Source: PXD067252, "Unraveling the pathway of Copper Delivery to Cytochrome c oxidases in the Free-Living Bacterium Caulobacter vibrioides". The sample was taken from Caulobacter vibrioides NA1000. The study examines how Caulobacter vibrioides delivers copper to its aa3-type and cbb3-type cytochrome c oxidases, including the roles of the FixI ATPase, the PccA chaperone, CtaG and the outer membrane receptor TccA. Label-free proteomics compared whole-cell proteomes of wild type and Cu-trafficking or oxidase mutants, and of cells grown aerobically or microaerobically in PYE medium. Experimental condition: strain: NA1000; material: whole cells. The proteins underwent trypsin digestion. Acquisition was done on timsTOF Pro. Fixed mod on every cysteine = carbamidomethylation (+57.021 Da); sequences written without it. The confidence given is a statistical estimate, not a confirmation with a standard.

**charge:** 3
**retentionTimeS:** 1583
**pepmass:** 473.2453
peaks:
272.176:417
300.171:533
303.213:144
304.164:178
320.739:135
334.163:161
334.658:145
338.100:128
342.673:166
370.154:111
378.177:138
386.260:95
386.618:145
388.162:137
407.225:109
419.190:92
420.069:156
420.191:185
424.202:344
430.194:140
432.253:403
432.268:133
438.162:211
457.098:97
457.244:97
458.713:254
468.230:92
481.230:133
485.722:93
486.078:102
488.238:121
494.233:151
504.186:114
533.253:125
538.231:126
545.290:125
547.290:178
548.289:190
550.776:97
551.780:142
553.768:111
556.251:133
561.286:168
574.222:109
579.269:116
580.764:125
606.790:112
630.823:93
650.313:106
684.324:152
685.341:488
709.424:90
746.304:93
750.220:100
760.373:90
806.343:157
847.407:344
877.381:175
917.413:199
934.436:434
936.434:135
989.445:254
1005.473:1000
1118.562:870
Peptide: LWLASYHDERK, probability 0.99
PTMs: none
Calculated monoisotopic mass: 1416.7150 Da
Matched intensity: 47%
Cleavages seen: 8 of 10
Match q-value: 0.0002
Species: Caulobacter vibrioides
Measured neutral mass: 1416.714 Da
Marked peaks:
ion	m/z
y8	1005.473
y9	1118.562
b2	300.171
y7	934.436
a2	272.176
y3	432.253
y6++	424.202
y6	847.407
y7-H2O++	458.713
y7-NH3	917.413
y4	547.290
y5++	342.673
y5-NH3++	334.163
y8-H2O++	494.233
y2	303.213
internal-SYH	388.162
y9-H2O++	550.776